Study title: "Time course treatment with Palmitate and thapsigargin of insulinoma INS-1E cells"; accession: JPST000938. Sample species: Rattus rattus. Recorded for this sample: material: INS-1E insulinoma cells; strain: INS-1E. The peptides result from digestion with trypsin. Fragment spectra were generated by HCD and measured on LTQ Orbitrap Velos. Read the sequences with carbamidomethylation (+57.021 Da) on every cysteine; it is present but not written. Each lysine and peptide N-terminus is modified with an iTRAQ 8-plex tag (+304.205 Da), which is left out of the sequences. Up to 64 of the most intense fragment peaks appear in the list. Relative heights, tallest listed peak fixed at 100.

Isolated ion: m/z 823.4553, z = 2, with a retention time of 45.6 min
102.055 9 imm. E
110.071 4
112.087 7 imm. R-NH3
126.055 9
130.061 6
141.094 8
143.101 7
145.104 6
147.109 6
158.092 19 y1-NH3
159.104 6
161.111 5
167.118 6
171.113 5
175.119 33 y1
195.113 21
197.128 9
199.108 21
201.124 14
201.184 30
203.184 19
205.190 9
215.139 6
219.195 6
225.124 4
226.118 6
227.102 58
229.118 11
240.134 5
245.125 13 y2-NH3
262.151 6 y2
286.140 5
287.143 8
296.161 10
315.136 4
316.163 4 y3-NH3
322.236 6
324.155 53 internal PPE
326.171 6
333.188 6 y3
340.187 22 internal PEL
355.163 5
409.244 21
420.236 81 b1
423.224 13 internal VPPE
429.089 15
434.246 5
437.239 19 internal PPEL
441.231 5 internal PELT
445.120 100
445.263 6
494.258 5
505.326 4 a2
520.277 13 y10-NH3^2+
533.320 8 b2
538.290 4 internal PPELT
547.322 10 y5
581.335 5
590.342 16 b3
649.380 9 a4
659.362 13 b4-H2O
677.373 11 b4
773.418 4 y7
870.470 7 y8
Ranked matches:
- DLGSVPPELTASR, firm
Chemical formula: C64[13C]7H120N19[15N]O24 | Calculated monoisotopic mass: 1644.8990 Da | Cleavages seen: 10 of 12 | Protein match: Dishevelled segment polarity protein 2 (Dvl2, D3ZB71) | Protein positions: 706-718 | Observed mass: 1644.896 Da